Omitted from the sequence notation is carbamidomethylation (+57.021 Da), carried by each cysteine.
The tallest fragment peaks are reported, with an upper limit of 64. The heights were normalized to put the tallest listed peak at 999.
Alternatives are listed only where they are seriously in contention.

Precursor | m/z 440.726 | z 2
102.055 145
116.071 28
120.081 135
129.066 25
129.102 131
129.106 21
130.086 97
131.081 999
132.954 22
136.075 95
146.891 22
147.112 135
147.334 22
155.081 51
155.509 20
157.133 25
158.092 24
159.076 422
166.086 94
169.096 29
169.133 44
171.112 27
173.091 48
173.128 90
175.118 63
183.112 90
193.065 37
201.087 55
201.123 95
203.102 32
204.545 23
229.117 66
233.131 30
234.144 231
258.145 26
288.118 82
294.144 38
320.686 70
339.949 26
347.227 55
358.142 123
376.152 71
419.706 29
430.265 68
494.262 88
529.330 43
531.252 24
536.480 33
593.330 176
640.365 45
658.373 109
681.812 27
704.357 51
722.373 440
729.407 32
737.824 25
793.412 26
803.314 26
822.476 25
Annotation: a2 (131.081) | y6 (722.373) | b2 (159.076) | y2 (234.144) | y5 (593.330) | imm E (102.055) | y1 (147.112) | y1-H2O (129.102) | int. EVM[+15.9949]-H2O (358.142) | y6-CH4SO (658.373) | y1-NH3 (130.086) | int. LS (201.123) | int. LS-H2O (183.112) | int. LS-CO (173.128) | y4 (494.262) | b3 (288.118) | int. EVM[+15.9949] (376.152) | y4-CH4SO (430.265) | int. EV (229.117) | y3 (347.227) | int. AE (201.087) | y6-H2O (704.357) | int. AE-CO (173.091) | y5-CH4SO (529.330) | y7-CH4SO (729.407) | y7 (793.412)
Matches:
1. SAEVM[+15.9949]LSK	99%
Modified residues: oxidation on M5
Monoisotopic mass: 879.4372 Da
Backbone bonds with an ion: 7 of 7
Observed mass: 879.437 Da

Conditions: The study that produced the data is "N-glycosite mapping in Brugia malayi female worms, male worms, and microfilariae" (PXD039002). Source organism: Brugia malayi. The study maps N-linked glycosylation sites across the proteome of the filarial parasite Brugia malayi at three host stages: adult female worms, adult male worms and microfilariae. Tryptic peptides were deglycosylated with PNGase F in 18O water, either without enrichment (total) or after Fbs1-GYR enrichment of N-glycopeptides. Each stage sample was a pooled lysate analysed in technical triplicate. Sample details: material: whole worms; time: adult male; treatment: PNGase F deglycosylation in 18O water; extract: total tryptic peptides (no enrichment). Digested with trypsin. The mass spectrometer was Q Exactive.